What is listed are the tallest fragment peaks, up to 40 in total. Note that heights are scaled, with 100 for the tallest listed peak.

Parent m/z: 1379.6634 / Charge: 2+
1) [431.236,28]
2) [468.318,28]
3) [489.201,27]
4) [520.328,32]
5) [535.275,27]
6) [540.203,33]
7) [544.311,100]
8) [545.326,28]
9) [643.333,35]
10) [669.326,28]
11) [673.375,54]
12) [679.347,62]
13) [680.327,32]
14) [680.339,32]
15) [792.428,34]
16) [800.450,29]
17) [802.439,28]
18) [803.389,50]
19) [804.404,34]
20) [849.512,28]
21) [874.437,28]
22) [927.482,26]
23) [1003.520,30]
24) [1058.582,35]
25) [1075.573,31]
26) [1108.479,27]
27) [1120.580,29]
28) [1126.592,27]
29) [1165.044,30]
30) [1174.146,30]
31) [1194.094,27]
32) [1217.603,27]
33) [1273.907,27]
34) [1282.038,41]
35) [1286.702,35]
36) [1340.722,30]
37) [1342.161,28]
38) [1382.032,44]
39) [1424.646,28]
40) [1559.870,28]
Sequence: VSMILQSPAFC[Propionamide]EELESMIQEQFK 0.60
Neutral mass: 2757.312 Da
Peak labels:
b4+	431.236
b5+	544.311
y5+	679.347
y6+	792.428
b9+	927.482

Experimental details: The sample material stems from Homo sapiens. Experimental condition: material: cerebral cortex; clinical group: Alzheimer disease; extract: sarkosyl-insoluble fraction. The protease used was trypsin. MS/MS acquired on timsTOF Pro.